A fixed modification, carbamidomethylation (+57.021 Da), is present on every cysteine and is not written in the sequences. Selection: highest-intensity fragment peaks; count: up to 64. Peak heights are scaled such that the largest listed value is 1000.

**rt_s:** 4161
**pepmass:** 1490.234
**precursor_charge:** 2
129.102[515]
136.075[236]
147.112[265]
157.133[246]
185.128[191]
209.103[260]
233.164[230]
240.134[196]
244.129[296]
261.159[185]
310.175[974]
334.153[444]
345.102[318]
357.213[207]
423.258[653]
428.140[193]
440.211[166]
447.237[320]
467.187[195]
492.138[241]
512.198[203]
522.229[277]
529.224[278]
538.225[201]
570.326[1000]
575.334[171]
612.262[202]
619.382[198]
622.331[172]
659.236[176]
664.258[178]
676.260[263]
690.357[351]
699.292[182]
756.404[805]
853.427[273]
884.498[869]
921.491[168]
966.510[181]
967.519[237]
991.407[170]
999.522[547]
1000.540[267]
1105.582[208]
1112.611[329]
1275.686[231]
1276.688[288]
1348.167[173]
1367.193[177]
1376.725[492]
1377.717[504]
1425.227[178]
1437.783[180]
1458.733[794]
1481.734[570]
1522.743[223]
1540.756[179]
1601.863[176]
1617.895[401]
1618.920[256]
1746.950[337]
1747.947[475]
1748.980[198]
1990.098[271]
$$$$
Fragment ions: 570.326 [y4], 310.175 [y2], 884.498 [y6], 756.404 [y5], 423.258 [y3], 1481.734 [parent-NH3++], 999.522 [y7], 129.102 [y1-H2O], 1377.717 [y10 M+1], 1376.725 [y10], 1747.947 [y13 M+1], 334.153 [int(WF)], 1617.895 [y12], 1746.950 [y13], 1112.611 [y8], 447.237 [int(WFL)], 345.102 [int(DDN)], 244.129 [int(DK)], 1276.688 [y9 M+1], 529.224 [b5], 147.112 [y1], 676.260 [b6], 157.133 [a2], 492.138 [int(DDNM[+15.9949])], 136.075 [Imm-Y], 1275.686 [y9], 233.164 [int(FL-CO)], 357.213 [int(IDK)], 512.198 [b5-NH3], 612.262 [b6-CH4SO], 185.128 [b2], 261.159 [int(FL)], 699.292 [b7-CH4SO], 659.236 [b6-NH3], 575.334 [int(KWFL)], 991.407 [b9]
Sequence: AIDDNM[+15.9949]SLDEIEKLTYIDKWFLYK
Estimated probability: 99%
Other possibilities: nothing close
Modifications: oxidation on M6
Elemental formula: C137H207N29O43S
Calculated monoisotopic mass: 2978.4623 Da
Bonds covered: 16 of 23
From protein: Carbamoyl-phosphate synthase [ammonia], mitochondrial (CPS1, P31327)
Protein positions: 857-880
Species: Homo sapiens
Observed mass: 2978.453 Da
Residues the ladder does not order: A1-I2, D3-N5, S7-D9, E10-I11, K13-L14

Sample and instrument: The sample under study is from Homo sapiens. Experimental condition: clinical group: histologically normal; time: fetal; material: liver; extract: basic reversed-phase peptide fractionation; method: basic reversed-phase fractionation, LTQ Orbitrap Elite; fraction: 02. enzyme=trypsin. Spectra were acquired by HCD fragmentation.